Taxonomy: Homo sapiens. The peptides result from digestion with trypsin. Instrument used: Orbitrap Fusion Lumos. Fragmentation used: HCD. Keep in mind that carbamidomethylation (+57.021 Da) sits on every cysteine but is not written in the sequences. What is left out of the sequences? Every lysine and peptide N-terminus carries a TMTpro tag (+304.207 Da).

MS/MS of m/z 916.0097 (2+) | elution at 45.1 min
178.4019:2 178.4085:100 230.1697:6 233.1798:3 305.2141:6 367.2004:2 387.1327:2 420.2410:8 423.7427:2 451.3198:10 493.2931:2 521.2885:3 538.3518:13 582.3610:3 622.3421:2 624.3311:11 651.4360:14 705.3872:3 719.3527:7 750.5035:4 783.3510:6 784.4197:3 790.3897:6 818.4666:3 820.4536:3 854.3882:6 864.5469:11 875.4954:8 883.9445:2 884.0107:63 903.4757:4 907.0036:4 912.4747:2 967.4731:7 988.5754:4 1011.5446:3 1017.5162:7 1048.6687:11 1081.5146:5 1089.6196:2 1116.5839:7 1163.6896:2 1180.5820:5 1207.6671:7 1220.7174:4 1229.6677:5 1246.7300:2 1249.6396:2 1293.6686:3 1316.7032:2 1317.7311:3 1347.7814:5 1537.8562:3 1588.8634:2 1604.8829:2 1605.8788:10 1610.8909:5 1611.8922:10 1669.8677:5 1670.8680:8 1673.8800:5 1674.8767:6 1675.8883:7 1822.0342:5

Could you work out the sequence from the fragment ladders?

Precursor: m/z 916.0097; charge: 2+; neutral mass: 1830.005 Da.

Here is the y series, read from the C-terminus and starting from water plus a proton (19.018):
y1 451.3198: +432.3020 = K(+304.21)
y2 538.3518: +87.0320 = S
y3 651.4360: +113.0842 = L/I
y4 750.5035: +99.0675 = V
y5 864.5469: +114.0434 = N
y7 1048.6687: +184.1218 = a gap that may be A + L/I (this step gives no order)
y8 1163.6896: +115.0209 = D
From: last y ion; to: whole peptide (MH+); difference: 667.32 = unidentified residues

Starting from a proton (1.007), the b series reads from the N-terminus:
b1 420.2410: +419.2337 = D with the terminal +304.21
b2 521.2885: +101.0475 = T
b4 783.3510: +262.0625 = a gap that may be D + M(+15.99), or M + M (this step gives no order)
b5 854.3882: +71.0372 = A
b6 967.4731: +113.0849 = L/I
b7 1081.5146: +114.0415 = N
b8 1180.5820: +99.0674 = V
b9 1293.6686: +113.0866 = L/I
How far from the last b ion to MH+ minus water? 519.33 = a gap that may be K(+304.21) + S (this step gives no order)

The complement of y 1163.6896 lies 147.04 from b 521.2885: M(+15.99)

The matched sequence, DTM[Oxidation]DAINVLSK, has a theoretical mass of 1830.005 Da. Note that the steps do not separate L from I.

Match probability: 0.99
Peak annotations: precursor-CH4SO++ 884.01, y3 651.44, y2 538.35, y5 864.55, y7 1048.67, y1 451.32, b1 420.24, b8-CH4SO 1116.58, b6 967.47, b4-CH4SO 719.35, b7-CH4SO 1017.52, whole tag 305.21, b5 854.39, b4 783.35, b5-CH4SO 790.39, b8 1180.58, b7 1081.51, y10-CH4SO 1347.78, b9-CH4SO 1229.67, b6-CH4SO 903.48, precursor-H2O++ 907.00, y4 750.50, b9 1293.67, b2 521.29, b10-CH4SO 1316.70, y9-CH4SO 1246.73, a2 493.29, y8 1163.69